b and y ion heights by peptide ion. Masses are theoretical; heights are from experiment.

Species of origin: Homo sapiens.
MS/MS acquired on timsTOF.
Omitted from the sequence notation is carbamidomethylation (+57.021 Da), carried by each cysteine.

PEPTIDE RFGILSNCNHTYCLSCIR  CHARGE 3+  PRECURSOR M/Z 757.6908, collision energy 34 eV
448.234 354 [y3]
474.282 552 [b4]
535.266 535 [y4]
587.366 474 [b5]
648.350 310 [y5]
650.814 1000 [b11++]
788.441 681 [b7]
899.395 854 [y14++]
948.472 871 [b8]
971.444 664 [y7]
1057.982 646 [y17++]
1072.491 466 [y8]

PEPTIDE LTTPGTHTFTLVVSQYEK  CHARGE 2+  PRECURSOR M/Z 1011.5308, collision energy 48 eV
316.187 628 [b3]
470.261 99 [b5]
567.277 545 [y4]
654.309 364 [y5]
708.367 760 [b7]
753.378 314 [y6]
809.415 273 [b8]
956.484 198 [b9]
965.530 504 [y8]
1213.646 430 [y10]
1269.684 1000 [b12]
1314.694 83 [y11]

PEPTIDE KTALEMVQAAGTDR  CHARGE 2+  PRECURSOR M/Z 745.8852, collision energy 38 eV
230.150 547 [b2]
301.187 426 [b3]
391.194 514 [y3]
414.271 392 [b4]
448.215 399 [y4]
519.252 676 [y5]
543.314 432 [b5]
590.289 432 [y6]
674.354 406 [b6]
718.348 412 [y7]
773.423 230 [b7]
817.416 291 [y8]
901.481 351 [b8]
948.457 95 [y9]
1077.499 311 [y10]
1190.583 1000 [y11]
1261.620 176 [y12]
1362.668 189 [y13]

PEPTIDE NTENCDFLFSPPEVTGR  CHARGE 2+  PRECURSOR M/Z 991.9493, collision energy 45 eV
459.183 652 [b4]
561.299 600 [y5]
619.214 511 [b5]
658.352 244 [y6]
734.241 289 [b6]
755.405 1000 [y7]
842.437 437 [y8]
881.309 170 [b7]
989.505 459 [y9]
994.393 67 [b8]
1102.589 81 [y10]
1141.462 378 [b9]
1228.494 207 [b10]
1249.658 141 [y11]

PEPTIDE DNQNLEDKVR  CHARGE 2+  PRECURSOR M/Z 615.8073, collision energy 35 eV
358.136 1000 [b3]
402.282 875 [y3]
517.309 325 [y4]
585.263 875 [b5]
646.352 837 [y5]
759.436 900 [y6]
873.479 288 [y7]

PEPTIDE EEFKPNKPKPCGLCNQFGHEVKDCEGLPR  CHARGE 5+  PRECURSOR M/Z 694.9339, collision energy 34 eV
406.161 590 [b3]
442.277 344 [y4]
537.274 894 [y9++]
549.801 729 [b9++]
571.320 394 [y5]
601.795 861 [y10++]
631.309 549 [b5]
670.325 844 [y11++]
698.836 500 [y12++]
731.350 82 [y6]
772.370 844 [y13++]
836.399 1000 [y14++]
843.411 500 [b14++]
846.377 229 [y7]
873.446 394 [b7]
973.436 508 [y16++]
974.472 926 [y8]
1073.541 246 [y9]
1098.594 410 [b9]
1202.583 82 [y10]

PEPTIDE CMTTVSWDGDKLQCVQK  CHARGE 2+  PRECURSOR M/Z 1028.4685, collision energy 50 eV
393.126 527 [b3]
534.270 1000 [y4]
680.274 428 [b6]
981.380 929 [b8]
1075.556 250 [y9]

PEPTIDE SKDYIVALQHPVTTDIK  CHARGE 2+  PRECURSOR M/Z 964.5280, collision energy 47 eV
494.225 594 [b4]
706.377 768 [b6]
1018.557 913 [b9]
1038.558 551 [y9]
1151.642 1000 [y10]
1321.747 377 [y12]

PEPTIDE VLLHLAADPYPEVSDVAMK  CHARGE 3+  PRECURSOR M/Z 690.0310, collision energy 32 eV
278.153 399 [y2]
359.734 646 [b7++]
417.248 544 [b8++]
448.259 557 [y4]
463.303 209 [b4]
465.774 456 [b9++]
488.244 1000 [y9++]
563.286 304 [y5]
576.387 272 [b5]
647.424 361 [b6]
650.318 418 [y6]
675.816 563 [y12++]
718.461 57 [b7]
749.386 544 [y7]
803.395 481 [y15++]
833.488 917 [b8]
878.429 316 [y8]
895.970 386 [b17++]
930.541 222 [b9]
975.482 677 [y9]
1093.604 563 [b10]

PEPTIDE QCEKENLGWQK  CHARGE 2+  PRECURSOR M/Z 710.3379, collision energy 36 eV
275.171 570 [y2]
289.096 481 [b2]
418.139 481 [b3]
461.251 1000 [y3]
518.272 67 [y4]
631.356 993 [y5]
745.399 452 [y6]
789.320 141 [b6]
874.442 274 [y7]
902.404 326 [b7]
1002.537 333 [y8]

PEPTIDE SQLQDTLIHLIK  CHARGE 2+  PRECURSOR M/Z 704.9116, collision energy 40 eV
216.098 659 [b2]
260.197 822 [y2]
329.182 1000 [b3]
373.281 308 [y3]
510.340 961 [y4]
623.424 240 [y5]
673.315 231 [b6]
736.508 279 [y6]
786.399 332 [b7]
837.556 317 [y7]
952.583 510 [y8]
1036.542 457 [b9]
1080.641 519 [y9]
1149.626 356 [b10]
1193.725 308 [y10]